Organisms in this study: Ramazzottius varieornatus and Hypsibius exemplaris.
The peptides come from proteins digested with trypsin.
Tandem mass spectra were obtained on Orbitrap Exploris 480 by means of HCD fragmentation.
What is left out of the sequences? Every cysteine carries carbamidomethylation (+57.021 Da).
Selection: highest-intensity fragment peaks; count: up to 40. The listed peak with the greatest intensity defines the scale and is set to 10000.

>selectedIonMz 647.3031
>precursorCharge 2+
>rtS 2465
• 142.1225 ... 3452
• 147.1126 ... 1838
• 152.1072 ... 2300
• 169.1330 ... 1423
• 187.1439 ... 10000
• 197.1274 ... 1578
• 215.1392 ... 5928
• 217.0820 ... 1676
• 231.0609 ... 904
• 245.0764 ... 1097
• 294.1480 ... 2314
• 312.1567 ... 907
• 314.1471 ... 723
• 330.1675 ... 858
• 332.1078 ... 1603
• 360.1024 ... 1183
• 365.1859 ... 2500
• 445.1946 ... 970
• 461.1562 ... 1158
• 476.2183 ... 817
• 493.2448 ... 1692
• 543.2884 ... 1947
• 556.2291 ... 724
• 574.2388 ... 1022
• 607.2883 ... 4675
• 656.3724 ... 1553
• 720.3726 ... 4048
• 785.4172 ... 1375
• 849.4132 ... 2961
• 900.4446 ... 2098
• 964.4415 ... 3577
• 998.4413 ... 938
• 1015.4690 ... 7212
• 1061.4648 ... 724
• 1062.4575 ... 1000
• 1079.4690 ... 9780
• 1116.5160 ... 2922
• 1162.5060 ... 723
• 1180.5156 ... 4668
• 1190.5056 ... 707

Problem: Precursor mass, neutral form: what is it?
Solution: 1292.592 Da, which is the difference m/z − 1.00728 multiplied by 2.

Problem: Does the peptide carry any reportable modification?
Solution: Yes. Mods: oxidation on M10.

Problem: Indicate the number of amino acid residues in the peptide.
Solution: Length: 11 residues.

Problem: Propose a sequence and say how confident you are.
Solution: LTDDELNQAM(+15.99)K
Match probability: 99%

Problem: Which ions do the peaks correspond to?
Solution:
147.1126 → y_1+
187.1439 → a_2+
197.1274 → b_2-H2O+
215.1392 → b_2+
217.0820 → int. TD
231.0609 → int. DD
245.0764 → int. DE
294.1480 → y_2+
312.1567 → b_3-H2O+
314.1471 → int. NQA
330.1675 → b_3+
332.1078 → int. TDD
360.1024 → int. DDE
365.1859 → y_3+
445.1946 → b_4+
476.2183 → y_4-NH3+
493.2448 → y_4+
543.2884 → y_5-CH4SO+
556.2291 → b_5-H2O+
574.2388 → b_5+
607.2883 → y_5+
656.3724 → y_6-CH4SO+
720.3726 → y_6+
785.4172 → y_7-CH4SO+
849.4132 → y_7+
900.4446 → y_8-CH4SO+
964.4415 → y_8+
1015.4690 → y_9-CH4SO+
1061.4648 → y_9-H2O+
1079.4690 → y_9+
1116.5160 → y_10-CH4SO+
1162.5060 → y_10-H2O+
1180.5156 → y_10+

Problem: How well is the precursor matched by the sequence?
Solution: Calc. m/z 647.3032, error -0.1 ppm.

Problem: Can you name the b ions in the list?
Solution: b2, b3, b4 and b5.

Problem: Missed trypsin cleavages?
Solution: None present.

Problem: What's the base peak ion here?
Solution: The ion a_2+ accounts for m/z 187.1439: the first 2 residues (LT), charge 1+, minus CO.